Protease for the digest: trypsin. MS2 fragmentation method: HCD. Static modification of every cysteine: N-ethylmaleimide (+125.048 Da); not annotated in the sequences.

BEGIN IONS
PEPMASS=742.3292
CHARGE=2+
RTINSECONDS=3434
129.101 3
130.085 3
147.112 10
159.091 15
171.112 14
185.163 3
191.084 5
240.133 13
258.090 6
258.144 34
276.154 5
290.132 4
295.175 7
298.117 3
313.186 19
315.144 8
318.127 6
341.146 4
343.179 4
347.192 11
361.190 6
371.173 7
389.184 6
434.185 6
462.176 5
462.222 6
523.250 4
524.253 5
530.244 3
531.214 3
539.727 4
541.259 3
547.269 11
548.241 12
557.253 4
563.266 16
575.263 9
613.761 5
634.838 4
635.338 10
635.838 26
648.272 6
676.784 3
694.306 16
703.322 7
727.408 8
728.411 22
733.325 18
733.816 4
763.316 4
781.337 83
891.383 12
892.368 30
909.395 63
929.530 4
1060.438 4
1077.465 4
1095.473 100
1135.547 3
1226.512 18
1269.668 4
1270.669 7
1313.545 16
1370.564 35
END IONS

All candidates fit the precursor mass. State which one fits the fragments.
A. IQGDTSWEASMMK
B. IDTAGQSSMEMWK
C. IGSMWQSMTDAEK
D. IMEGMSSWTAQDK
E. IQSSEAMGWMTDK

The answer is C.

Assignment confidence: 99%
Interpreted peaks: y(1)-H2O (129.101); y(1)-NH3 (130.085); y(1) (147.112); immonium W (159.091); b(2) (171.112); b(3)-H2O (240.133); b(3) (258.144); y(2) (276.154); int MW-CO (290.132); int WQ (315.144); int MW (318.127); y(3) (347.192); a(4) (361.190); b(4)-H2O (371.173); b(4) (389.184); int GSMW (462.176); y(4) (462.222); y(9)-NH3++ (539.727); a(5) (547.269); y(9)++ (548.241); b(5)-H2O (557.253); y(5) (563.266); b(5) (575.263); y(10)++ (613.761); y(11)-H2O++ (648.272); y(12)-H2O++ (676.784); y(6) (694.306); b(6) (703.322); prec-H2O++ (733.325); prec-NH3++ (733.816); y(7) (781.337); y(8)-H2O (891.383); y(8)-NH3 (892.368); y(8) (909.395); y(9)-H2O (1077.465); y(9) (1095.473); y(10) (1226.512); y(11) (1313.545); y(12) (1370.564)